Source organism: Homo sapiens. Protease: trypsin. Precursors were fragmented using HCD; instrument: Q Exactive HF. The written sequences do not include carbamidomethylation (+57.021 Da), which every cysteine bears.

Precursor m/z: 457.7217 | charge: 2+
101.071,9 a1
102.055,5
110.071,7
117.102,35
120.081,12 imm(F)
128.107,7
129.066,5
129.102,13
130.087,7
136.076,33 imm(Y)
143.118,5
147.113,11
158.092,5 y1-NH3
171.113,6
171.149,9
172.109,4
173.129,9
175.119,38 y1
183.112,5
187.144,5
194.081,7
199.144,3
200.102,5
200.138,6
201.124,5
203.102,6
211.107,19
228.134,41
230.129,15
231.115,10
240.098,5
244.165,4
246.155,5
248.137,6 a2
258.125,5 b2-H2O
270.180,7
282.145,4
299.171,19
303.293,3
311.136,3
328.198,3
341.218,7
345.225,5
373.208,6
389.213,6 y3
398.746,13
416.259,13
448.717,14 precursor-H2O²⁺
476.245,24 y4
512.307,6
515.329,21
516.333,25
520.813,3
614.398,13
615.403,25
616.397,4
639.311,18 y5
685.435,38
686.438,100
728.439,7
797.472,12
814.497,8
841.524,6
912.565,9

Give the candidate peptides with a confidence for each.
1) QFYSVDR [confident, 99%]

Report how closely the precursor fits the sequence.
Compared with the calculated m/z (457.7220), the error amounts to -0.6 ppm.

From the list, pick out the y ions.
y1, y3, y4 and y5.

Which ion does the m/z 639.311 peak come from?
At m/z 639.311: y5, corresponding to the last 5 residues (YSVDR), charge 1+.

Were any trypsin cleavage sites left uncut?
Count: 0.